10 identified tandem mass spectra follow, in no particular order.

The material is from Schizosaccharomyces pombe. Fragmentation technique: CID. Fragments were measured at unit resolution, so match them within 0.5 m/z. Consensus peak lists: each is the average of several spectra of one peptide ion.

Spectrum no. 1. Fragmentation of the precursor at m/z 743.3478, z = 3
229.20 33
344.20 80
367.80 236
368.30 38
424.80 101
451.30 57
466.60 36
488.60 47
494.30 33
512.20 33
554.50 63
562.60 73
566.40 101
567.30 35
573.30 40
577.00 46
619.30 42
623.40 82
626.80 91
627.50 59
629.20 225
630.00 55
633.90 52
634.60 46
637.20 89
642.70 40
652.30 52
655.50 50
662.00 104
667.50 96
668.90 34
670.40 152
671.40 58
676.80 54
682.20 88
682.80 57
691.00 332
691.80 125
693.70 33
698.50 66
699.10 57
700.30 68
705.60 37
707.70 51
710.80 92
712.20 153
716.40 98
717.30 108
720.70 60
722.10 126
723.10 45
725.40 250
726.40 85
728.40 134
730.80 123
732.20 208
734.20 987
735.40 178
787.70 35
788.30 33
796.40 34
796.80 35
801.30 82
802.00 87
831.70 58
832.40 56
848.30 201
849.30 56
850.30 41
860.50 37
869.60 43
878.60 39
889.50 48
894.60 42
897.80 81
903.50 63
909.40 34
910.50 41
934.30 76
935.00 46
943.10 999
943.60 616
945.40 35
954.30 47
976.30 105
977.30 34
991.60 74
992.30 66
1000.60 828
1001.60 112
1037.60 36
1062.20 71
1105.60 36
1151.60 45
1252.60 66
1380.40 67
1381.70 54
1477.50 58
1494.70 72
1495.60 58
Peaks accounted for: y17(2+) = 943.10, y6 = 734.20, y18(2+) = 1000.60, b13(2+) = 691.00, y6(2+) = 367.80, y17(3+) = 629.20, y7 = 848.30, y6-17 = 717.30, y9 = 976.30, y7(2+) = 424.80, y4 = 566.40, y18(3+) = 667.50, b11(2+) = 626.80, y5 = 637.20, y14(2+) = 801.30, b3 = 344.20, b14 = 1494.70, b9 = 992.30, b11 = 1252.60, b14 M+1 = 1495.60, y7 M+1 = 849.30, b12(2+) = 655.50, b17(2+) = 889.50, y16(2+) = 894.60, b10 = 1105.60, y4 M+1 = 567.30, b15(2+) = 796.40, y9 M+1 = 977.30, b2 = 229.20
Top hit: DLDPSVLDHIFGANPADEM[Oxidation]R
Est. probability: 99%
Species: Schizosaccharomyces pombe

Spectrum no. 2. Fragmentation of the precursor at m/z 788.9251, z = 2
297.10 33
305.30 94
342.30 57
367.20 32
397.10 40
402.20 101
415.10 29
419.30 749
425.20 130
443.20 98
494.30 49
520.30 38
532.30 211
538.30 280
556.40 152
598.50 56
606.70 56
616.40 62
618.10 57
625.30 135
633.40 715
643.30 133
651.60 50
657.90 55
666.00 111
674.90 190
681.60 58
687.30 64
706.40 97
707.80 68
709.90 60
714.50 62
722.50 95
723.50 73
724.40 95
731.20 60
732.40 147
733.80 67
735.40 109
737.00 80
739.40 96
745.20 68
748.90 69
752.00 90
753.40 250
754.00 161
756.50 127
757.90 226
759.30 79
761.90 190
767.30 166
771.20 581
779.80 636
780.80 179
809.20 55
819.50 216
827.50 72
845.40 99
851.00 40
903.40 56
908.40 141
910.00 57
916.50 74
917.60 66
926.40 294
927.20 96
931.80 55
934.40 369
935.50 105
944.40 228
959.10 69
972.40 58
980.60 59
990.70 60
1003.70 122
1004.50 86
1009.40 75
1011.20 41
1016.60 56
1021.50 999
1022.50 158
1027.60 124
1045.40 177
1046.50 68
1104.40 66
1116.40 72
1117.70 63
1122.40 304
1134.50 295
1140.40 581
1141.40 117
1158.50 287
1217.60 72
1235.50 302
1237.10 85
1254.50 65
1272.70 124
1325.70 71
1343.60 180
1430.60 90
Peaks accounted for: y10 = 1021.50, y4 = 419.30, y6 = 633.40, precursor-18(2+) = 779.80, b11-18 = 1140.40, y9 = 934.40, y12 = 1235.50, y11 = 1134.50, b9-18 = 926.40, b11 = 1158.50, b5-18 = 538.30, b9 = 944.40, y8 = 819.50, y5 = 532.30, y13(2+) = 674.90, b13 = 1343.60, b10 = 1045.40, y10 M+1 = 1022.50, b5 = 556.40, y7 = 732.40, b6-18 = 625.30, b6 = 643.30, b4-18 = 425.20, b12 = 1272.70, b11-18 M+1 = 1141.40, y9 M+1 = 935.50, y4-17 = 402.20, b8 = 845.40, b4 = 443.20, y3 = 305.30, b14 = 1430.60, y12-18 = 1217.60, y11-18 = 1116.40, b13-18 = 1325.70, b10 M+1 = 1046.50, b12-18 = 1254.50, b3 = 342.30, a4 = 415.10
Top hit: DLLTLSDSVTINASK
Est. probability: 99%
Species: Schizosaccharomyces pombe

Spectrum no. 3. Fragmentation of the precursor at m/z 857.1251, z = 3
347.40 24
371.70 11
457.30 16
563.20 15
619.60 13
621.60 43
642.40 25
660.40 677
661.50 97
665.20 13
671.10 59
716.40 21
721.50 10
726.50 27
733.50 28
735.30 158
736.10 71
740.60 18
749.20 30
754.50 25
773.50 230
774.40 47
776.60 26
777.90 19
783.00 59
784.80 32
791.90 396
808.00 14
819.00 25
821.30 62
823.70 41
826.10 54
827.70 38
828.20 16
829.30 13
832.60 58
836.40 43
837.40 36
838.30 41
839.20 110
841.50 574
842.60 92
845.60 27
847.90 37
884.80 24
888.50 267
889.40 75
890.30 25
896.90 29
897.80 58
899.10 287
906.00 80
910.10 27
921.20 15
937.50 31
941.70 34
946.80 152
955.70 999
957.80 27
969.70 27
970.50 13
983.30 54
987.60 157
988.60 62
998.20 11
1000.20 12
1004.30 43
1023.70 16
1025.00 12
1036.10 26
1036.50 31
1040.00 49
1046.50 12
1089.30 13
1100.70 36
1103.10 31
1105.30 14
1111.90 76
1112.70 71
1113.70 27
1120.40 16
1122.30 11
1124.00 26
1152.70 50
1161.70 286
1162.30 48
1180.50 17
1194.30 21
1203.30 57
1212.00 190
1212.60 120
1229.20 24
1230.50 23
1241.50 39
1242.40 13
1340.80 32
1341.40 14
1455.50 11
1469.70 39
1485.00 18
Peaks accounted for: b17(2+) = 955.70, y6 = 660.40, b15(2+) = 841.50, b14(2+) = 791.90, b16(2+) = 899.10, b21(2+) = 1161.70, y8 = 888.50, y7 = 773.50, b22(2+) = 1212.00, b13(2+) = 735.30, y9 = 987.60, b17-18(2+) = 946.80, y6 M+1 = 661.50, y8 M+1 = 889.40, y9 M+1 = 988.60, y7 M+1 = 774.40, b18(2+) = 1004.30, b11(2+) = 621.60, b13 = 1469.70, y10 = 1100.70, b12 = 1340.80, y6-18 = 642.40, y3 = 347.40, b6 = 716.40
Top hit: DTTIERPESLVVEIVDLPSEVTK
Est. probability: 99%
Species: Schizosaccharomyces pombe

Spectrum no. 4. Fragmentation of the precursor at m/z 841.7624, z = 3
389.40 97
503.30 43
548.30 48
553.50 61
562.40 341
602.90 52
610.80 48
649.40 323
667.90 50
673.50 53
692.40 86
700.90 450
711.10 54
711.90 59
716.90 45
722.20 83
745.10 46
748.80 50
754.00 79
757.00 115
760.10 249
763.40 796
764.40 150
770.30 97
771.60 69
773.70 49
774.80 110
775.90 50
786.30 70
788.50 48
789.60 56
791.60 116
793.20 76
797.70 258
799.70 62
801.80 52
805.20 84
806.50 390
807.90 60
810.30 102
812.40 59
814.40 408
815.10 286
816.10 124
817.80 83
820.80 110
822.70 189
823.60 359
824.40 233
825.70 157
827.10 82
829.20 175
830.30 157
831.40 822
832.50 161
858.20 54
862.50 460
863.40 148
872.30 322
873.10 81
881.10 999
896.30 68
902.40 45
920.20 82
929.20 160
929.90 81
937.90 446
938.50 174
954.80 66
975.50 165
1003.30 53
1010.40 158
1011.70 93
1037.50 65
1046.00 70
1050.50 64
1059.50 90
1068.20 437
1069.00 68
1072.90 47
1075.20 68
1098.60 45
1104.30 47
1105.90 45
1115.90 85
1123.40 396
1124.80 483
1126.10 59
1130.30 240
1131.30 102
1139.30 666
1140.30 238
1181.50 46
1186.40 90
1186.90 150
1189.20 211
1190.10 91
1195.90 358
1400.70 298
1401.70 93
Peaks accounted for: b16(2+) = 881.10, b15(2+) = 831.40, y6 = 763.40, b20(2+) = 1124.80, y7 = 862.50, y12(2+) = 700.90, b17(2+) = 937.90, b19(2+) = 1068.20, y14(2+) = 814.40, b10 = 1123.40, b10(2+) = 562.40, y5 = 649.40, y12 = 1400.70, b21(2+) = 1189.20, y8 = 975.50, b17-18(2+) = 929.20, b9 = 1010.40, y6 M+1 = 764.40, y7 M+1 = 863.40, b14(2+) = 774.80, y12 M+1 = 1401.70, b8 = 896.30, b11(2+) = 610.80
Top hit: HDNEESLANIPVTQLVNPYIEK
Est. probability: 99%
Species: Schizosaccharomyces pombe

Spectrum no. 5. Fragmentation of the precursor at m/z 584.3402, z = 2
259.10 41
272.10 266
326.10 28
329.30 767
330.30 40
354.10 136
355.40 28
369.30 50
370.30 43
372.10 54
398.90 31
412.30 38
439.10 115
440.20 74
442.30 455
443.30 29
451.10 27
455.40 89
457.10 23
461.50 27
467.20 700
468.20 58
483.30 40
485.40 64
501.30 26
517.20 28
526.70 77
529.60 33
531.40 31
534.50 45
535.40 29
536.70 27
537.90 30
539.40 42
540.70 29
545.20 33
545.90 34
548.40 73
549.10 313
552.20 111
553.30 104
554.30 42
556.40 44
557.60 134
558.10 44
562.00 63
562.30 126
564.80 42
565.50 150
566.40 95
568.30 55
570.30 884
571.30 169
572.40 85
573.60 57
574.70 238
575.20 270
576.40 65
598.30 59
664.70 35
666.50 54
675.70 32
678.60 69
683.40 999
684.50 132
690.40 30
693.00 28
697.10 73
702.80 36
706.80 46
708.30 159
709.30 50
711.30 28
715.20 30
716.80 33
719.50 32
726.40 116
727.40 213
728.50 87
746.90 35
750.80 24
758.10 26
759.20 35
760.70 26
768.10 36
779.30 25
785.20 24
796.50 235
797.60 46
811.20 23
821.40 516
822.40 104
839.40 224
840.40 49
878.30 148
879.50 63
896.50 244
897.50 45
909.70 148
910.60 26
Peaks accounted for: y6 = 683.40, y5 = 570.30, y3 = 329.30, b4-18 = 467.20, b7-18 = 821.40, y4 = 442.30, precursor-18(2+) = 575.20, y2 = 272.10, b8 = 896.50, y7 = 796.50, b7 = 839.40, y5 M+1 = 571.30, b6-18 = 708.30, y8 = 909.70, b3-18 = 354.10, y6 M+1 = 684.50, b6 = 726.40, b7-18 M+1 = 822.40, y8(2+) = 455.40, b5 = 598.30, b4-18 M+1 = 468.20, b3 = 372.10, b7 M+1 = 840.40, y7 M+1 = 797.60, b8 M+1 = 897.50, b2 = 259.10, y4 M+1 = 443.30, y8 M+1 = 910.60
Top hit: EELLLQIGPR
Est. probability: 99%
Species: Schizosaccharomyces pombe

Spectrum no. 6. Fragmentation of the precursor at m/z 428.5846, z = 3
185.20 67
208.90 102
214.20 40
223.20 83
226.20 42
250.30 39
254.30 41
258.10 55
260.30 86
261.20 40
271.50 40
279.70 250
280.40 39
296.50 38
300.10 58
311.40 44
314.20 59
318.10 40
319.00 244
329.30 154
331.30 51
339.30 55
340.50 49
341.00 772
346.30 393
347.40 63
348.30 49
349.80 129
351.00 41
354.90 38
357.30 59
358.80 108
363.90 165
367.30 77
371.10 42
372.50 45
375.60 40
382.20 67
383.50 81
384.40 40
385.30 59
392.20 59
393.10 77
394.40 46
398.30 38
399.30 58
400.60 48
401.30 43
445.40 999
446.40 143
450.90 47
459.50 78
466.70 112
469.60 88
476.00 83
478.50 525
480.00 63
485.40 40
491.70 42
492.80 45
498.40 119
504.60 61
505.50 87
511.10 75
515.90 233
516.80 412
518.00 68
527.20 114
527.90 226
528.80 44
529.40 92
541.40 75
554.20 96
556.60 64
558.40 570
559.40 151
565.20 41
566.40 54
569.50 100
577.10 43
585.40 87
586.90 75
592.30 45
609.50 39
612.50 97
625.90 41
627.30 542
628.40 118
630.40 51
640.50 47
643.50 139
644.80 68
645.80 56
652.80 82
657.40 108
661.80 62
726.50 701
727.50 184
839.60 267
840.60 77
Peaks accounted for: y4 = 445.40, b7 = 726.50, y5 = 558.40, b6 = 627.30, y3 = 346.30, b8 = 839.60, y9(2+) = 515.90, b7 M+1 = 727.50, b7(2+) = 363.90, y6(2+) or y3-17 = 329.30, y5 M+1 = 559.40, y4 M+1 = 446.40, b5 = 498.40, b6 M+1 = 628.40, y6 = 657.40, b11(2+) = 569.50, b10(2+) = 505.50, y4(2+) = 223.20, b8 M+1 = 840.60, b4 = 367.30, a3 = 226.20, b3 = 254.30
Top hit: GPVLMEVLVAQK
Est. probability: 99%
Species: Schizosaccharomyces pombe

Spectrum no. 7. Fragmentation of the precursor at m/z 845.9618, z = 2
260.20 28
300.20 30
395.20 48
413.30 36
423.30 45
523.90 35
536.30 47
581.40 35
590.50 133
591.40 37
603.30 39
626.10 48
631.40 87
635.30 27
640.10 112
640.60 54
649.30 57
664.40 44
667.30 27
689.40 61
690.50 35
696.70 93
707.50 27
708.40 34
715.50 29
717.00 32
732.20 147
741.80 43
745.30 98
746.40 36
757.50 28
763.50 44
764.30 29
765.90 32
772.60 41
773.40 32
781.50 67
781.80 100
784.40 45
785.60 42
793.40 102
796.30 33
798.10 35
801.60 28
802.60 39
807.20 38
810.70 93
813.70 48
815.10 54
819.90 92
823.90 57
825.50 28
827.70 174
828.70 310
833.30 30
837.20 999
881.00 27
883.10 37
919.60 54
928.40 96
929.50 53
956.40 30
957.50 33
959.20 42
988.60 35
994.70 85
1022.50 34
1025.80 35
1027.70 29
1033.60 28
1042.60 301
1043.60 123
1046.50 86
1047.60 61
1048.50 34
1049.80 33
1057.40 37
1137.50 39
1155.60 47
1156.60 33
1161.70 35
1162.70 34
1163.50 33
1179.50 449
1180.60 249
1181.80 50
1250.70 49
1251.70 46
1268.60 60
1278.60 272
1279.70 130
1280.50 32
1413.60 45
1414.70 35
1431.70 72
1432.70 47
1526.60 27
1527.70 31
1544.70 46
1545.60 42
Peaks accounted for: precursor-18(2+) = 837.20, y9 = 1179.50, y8 = 1042.60, y10 = 1278.60, y9 M+1 = 1180.60, y6 = 827.70, y12(2+) = 732.20, y9(2+) = 590.50, y10 M+1 = 1279.70, y8 M+1 = 1043.60, y10(2+) = 640.10, y13(2+) = 781.80, b7-18 = 745.30, y7 = 928.40, y11(2+) = 696.70, b6-18 = 631.40, b12 = 1431.70, b11 = 1268.60, b6 = 649.30, y7 M+1 = 929.50, b11-18 = 1250.70, b4-18 = 395.20, b10 = 1155.60, b12 M+1 = 1432.70, y4 = 536.30, b12-18 = 1413.60, y3 = 423.30, b7 = 763.50, y5 = 664.40, b10-18 = 1137.50, b4 = 413.30, b10 M+1 = 1156.60, b13-17 = 1527.70, b3 = 300.20, y2 = 260.20
Top hit: EVAIVHNTYQLYLK
Est. probability: 99%
Species: Schizosaccharomyces pombe

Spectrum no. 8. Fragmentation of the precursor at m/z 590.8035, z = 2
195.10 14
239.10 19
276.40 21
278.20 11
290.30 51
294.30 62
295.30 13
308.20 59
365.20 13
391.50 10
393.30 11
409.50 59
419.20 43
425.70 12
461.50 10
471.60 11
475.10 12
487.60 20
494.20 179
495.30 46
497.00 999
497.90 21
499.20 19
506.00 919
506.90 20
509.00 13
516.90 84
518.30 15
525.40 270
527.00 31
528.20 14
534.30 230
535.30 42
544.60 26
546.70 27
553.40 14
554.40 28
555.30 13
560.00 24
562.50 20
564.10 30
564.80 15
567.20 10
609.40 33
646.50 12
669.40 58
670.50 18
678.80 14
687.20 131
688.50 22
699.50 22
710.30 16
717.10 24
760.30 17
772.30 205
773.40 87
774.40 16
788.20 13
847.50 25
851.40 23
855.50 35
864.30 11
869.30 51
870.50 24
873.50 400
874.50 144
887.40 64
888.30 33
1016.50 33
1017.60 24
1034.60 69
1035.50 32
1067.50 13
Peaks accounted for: y8-18(2+) = 497.00, y8(2+) = 506.00, y7 = 873.50, y9-18(2+) = 525.40, y9(2+) = 534.30, y6 = 772.30, y4 = 494.20, y7 M+1 = 874.50, b6 = 687.20, y6 M+1 = 773.40, b9 = 1034.60, b8 = 887.40, y2 = 294.30, b3 = 308.20, b6-18 = 669.40, b3-18 = 290.30, y4 M+1 = 495.30, y7-18 = 855.50, b8 M+1 = 888.30, y5 = 609.40, b9-18 = 1016.50, b9 M+1 = 1035.50, b5-18 = 554.40, b9-18 M+1 = 1017.60, b6-18 M+1 = 670.50, b5-18 M+1 = 555.30
Top hit: IGHTYDTVFK
Est. probability: 99%
Species: Schizosaccharomyces pombe

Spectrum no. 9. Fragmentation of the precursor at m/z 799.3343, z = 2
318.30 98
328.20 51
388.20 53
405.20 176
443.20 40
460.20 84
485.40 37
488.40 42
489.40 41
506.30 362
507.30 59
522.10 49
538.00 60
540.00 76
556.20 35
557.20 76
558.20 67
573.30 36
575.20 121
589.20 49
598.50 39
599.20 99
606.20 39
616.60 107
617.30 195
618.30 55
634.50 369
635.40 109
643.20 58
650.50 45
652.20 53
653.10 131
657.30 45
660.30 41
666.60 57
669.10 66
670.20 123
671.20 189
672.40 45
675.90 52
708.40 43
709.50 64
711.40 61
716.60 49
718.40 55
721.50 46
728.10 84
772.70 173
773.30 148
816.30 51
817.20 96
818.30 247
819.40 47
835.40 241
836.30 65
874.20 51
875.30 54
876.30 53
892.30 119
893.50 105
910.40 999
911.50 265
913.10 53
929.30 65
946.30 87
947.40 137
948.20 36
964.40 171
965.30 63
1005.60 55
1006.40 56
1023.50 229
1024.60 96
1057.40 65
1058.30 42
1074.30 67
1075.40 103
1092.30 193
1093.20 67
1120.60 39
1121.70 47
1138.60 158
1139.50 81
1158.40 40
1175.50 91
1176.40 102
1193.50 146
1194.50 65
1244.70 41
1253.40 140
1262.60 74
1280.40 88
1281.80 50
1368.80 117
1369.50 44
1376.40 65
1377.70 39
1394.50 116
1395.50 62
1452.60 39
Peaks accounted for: y8 = 910.40, y6 = 634.50, y5 = 506.30, y8 M+1 = 911.50, b7-17 = 818.30, b7 = 835.40, y9 = 1023.50, y6-17 = 617.30, b9 = 1092.30, b6-17 = 671.20, y4 = 405.20, b8 = 964.40, y10 = 1138.60, b10 = 1193.50, y11 = 1253.40, b8-17 = 947.40, b6-18 = 670.20, b5 = 575.20, y12 = 1368.80, b12 = 1394.50, y6 M+1 = 635.40, b9-17 = 1075.40, b10-17 = 1176.40, y3 = 318.30, b7-18 = 817.20, y9 M+1 = 1024.60, b10-18 = 1175.50, b11 = 1280.40, b8-18 = 946.30, b4 = 460.20, y10 M+1 = 1139.50, b5-18 = 557.20, b11-18 = 1262.60, b9 M+1 = 1093.20, b7 M+1 = 836.30, b10 M+1 = 1194.50, b8 M+1 = 965.30, b12 M+1 = 1395.50, y5 M+1 = 507.30, y6-17 M+1 = 618.30, y9-18 = 1005.60, y4-17 = 388.20, b3-17 = 328.20, b7-17 M+1 = 819.40, a6 = 660.30, b4-17 = 443.20, y10-18 = 1120.60
Top hit: DNDDDLFEQTSNGK
Est. probability: 99%
Species: Schizosaccharomyces pombe

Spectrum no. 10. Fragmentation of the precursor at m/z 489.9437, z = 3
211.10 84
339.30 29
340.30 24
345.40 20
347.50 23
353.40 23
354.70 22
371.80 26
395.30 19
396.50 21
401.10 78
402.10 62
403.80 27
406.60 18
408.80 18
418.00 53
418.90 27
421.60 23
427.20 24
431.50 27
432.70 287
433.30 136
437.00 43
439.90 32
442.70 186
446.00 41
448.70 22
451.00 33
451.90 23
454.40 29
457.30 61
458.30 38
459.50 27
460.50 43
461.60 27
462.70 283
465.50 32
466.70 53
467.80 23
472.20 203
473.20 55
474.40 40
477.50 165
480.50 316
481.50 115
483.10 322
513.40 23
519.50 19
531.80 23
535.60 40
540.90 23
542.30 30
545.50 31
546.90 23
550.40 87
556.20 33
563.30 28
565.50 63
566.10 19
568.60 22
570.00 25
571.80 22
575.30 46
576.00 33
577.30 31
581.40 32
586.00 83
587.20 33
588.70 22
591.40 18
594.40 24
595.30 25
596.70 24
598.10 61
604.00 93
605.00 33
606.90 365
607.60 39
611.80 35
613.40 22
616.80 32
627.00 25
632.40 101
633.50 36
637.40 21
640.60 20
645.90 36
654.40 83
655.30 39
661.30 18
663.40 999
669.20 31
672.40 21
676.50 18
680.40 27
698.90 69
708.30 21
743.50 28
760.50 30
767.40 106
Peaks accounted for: y12(2+) = 663.40, y11(2+) = 606.90, y12(3+) = 442.70, y6 = 632.40, y10(2+) = 550.40, y12-18(2+) = 654.40, y5 = 575.30, y6 M+1 = 633.50, y7 = 760.50
Top hit: AAIIHTTQGDISIK
Est. probability: 99%
Species: Schizosaccharomyces pombe